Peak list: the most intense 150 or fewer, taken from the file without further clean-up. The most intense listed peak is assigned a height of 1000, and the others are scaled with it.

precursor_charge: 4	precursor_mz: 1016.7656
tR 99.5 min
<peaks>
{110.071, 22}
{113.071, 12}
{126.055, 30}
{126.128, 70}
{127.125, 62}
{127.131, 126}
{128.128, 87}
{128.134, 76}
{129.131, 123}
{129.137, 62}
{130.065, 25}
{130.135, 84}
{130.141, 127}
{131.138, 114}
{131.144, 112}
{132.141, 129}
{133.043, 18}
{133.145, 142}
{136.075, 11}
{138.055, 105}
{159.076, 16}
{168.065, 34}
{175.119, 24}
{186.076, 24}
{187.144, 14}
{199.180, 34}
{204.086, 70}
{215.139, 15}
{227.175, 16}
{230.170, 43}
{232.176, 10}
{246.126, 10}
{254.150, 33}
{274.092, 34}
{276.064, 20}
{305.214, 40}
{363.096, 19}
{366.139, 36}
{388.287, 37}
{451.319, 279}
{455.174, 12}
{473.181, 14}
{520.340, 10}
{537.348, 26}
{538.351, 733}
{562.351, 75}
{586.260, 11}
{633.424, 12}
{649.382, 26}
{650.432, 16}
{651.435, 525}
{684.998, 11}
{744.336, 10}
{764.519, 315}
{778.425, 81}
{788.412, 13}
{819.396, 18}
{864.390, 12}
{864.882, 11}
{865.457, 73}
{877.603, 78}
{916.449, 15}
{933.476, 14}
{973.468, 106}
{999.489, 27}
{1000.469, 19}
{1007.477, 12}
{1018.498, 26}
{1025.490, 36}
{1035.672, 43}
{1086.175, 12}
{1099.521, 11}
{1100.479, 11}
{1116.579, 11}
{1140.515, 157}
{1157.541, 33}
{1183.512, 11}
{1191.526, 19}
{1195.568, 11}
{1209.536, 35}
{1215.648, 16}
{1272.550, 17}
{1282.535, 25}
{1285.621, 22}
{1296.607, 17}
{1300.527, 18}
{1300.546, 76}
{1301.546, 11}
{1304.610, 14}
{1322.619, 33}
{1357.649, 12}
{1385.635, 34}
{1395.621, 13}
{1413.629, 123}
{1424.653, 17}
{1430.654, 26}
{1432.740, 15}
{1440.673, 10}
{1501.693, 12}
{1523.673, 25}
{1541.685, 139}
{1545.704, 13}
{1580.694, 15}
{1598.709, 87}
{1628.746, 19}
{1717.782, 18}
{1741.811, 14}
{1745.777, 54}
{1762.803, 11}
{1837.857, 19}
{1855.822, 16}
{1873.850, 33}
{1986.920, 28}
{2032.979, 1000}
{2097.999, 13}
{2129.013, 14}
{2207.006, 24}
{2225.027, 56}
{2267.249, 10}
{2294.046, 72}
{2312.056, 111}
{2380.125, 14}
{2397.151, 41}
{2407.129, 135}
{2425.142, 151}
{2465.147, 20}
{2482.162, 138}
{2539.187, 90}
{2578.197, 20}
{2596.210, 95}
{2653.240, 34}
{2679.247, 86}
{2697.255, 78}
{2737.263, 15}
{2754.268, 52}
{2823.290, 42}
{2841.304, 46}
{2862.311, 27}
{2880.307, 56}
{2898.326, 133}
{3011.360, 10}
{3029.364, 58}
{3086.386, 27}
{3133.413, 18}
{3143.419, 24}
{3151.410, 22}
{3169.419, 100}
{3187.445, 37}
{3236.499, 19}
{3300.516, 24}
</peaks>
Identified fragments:
y1 +K[TMTpro] 451.319
y2 +S 538.351
y3 +I 651.435
y4 +L 764.519
y5 +L 877.603
y7 +GT 1035.672
b2 +K[TMTpro]E 562.351
b3 +S 649.382
b4 +E 778.425
b5 +S 865.457
b6 +C[Carbamidomethyl] 1025.490
b7 +D 1140.515
b8 +C[Carbamidomethyl] 1300.546
b9 +L 1413.629
b10 +Q 1541.685
b11 +G 1598.709
b12 +F 1745.777
b13 +Q 1873.850
b14 +L 1986.920
b16 +TH 2225.027
b17 +S 2312.056
b18 +L 2425.142
b19 +G 2482.162
b20 +G 2539.187
b21 +G 2596.210
b22 +T 2697.255
b23 +G 2754.268
b24 +S 2841.304
b25 +G 2898.326
b26 +M 3029.364
b27 +G 3086.386
b28 +T 3187.445
b29 +L 3300.516
y2-H2O 520.340
y3-H2O 633.424
b6-H2O 1007.477
b8-H2O 1282.535
b9-H2O 1395.621
b10-H2O 1523.673
b11-H2O 1580.694
b12-H2O^2 864.390
b13-H2O 1855.822
b16-H2O 2207.006
b17-H2O 2294.046
b18-H2O 2407.129
b19-NH3 2465.147
b21-H2O 2578.197
b22-H2O 2679.247
b23-NH3 2737.263
b24-H2O 2823.290
b25-H2O 2880.307
b25-H2O^2 1440.673
b26-H2O 3011.360
b28-H2O 3169.419
a8 1272.550
a9 1385.635
a12 1717.782
a18 2397.151
internal-GT 159.076
internal-LT-CO 187.144
internal-LL-CO 199.180
internal-LT 215.139
internal-LL 227.175
internal-C[Carbamidomethyl]D 276.064
internal-SC[Carbamidomethyl]D 363.096
Imm-H 110.071
Imm-C(cam) 133.043
tag ion 305.214
tag reporter 126.128
tag reporter 127.125
tag reporter 127.131
tag reporter 128.128
tag reporter 128.134
tag reporter 129.131
tag reporter 129.137
tag reporter 130.135
tag reporter 130.141
tag reporter 131.138
tag reporter 131.144
tag reporter 132.141
tag reporter 133.145
b8 M+1 1301.546
Best candidate: K[TMTpro]ESESC[Carbamidomethyl]DC[Carbamidomethyl]LQGFQLTHSLGGGTGSGMGTLLISK[TMTpro], confident, 99%
Molecular formula: C159[13C]14H285N43[15N]4O58S3; Explained intensity: 72%; Bond coverage: 30 of 32; Residues the ladder does not order: K1-E2, T15-H16

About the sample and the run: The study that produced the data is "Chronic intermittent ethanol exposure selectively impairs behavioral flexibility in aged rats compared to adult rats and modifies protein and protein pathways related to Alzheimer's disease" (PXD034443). The sample was prepared from Rattus norvegicus. Proteolysis was carried out with trypsin. The instrument in this experiment was Q Exactive HF.